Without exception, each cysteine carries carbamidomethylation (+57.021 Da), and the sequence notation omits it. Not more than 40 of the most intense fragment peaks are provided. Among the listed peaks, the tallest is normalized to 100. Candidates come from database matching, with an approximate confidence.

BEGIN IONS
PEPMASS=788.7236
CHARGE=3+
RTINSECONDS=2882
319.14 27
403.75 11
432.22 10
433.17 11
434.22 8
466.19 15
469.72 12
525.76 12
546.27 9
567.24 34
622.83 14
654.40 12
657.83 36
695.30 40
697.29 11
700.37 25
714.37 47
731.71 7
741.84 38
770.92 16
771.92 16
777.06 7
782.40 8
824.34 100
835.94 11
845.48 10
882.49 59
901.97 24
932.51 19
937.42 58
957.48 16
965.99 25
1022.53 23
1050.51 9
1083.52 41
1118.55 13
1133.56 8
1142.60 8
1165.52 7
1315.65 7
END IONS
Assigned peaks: y3 +CMR at 466.19, y4 +T at 567.24, y5 +Q at 695.30, y6 +E at 824.34, y7 +I at 937.42, y8 +L at 1050.51, y8++ at 525.76, y9 +D at 1165.52, y12++ +PYG at 741.84, y18++ at 1083.52, b6 at 654.40, b8 +PM at 882.49, b10 +PY at 1142.60, b12++ +GD at 657.83, b13++ +L at 714.37, b14++ +I at 770.92
Match: VVAVREPMPYGDLIEQTCMR - very high
Chemical formula: C101H166N28O31S3 | Mass error: +2.3 ppm | Backbone bonds with an ion: 11 of 19 | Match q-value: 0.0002 | Source protein: GTPase (NEF87_004676, A0ABY6I0P9) | Location: 158-177 | Observed mass: 2363.149 Da

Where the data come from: The sample originates from Candidatus Lokiarchaeum ossiferum. Experimental condition: material: formaldehyde-crosslinked cell lysate; treatment: IgG beads (control); extract: immunoprecipitation, on-bead digest. Proteins were subjected to digestion with trypsin. Which instrument? timsTOF HT.